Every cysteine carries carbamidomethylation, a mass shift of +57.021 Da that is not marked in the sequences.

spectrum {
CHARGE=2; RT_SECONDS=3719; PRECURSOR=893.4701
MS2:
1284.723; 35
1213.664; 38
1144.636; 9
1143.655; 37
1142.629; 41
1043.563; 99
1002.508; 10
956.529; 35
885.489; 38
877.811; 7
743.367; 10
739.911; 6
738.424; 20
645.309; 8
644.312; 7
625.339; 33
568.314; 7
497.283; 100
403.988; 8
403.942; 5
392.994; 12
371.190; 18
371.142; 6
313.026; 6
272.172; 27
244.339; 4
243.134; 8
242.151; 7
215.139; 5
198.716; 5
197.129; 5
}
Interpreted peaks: 497.283 y5 | 1043.563 y10 | 1142.629 y11 | 885.489 y8 | 1213.664 y12 | 1284.723 y13 | 956.529 y9 | 625.339 y6 | 272.172 y2 | 738.424 y7 | 371.190 b4 | 743.367 b8 | 243.134 internal-LE | 242.151 b3 | 644.312 b7 | 215.139 internal-LE-CO
Leading candidate: GALEMAAVSAFLQPGAPR (prob. 99%)
Chemical formula: C79H128N22O23S | Monoisotopic mass: 1784.9243 Da | Precursor mass error: +0.7 ppm | Bond coverage: 12 of 17 | Precursor neutral mass: 1784.926 Da | Order not shown by the fragments: G1-L3, P14-A16, P17-R18

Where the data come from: The material is from Homo sapiens. Peptides were fragmented with HCD.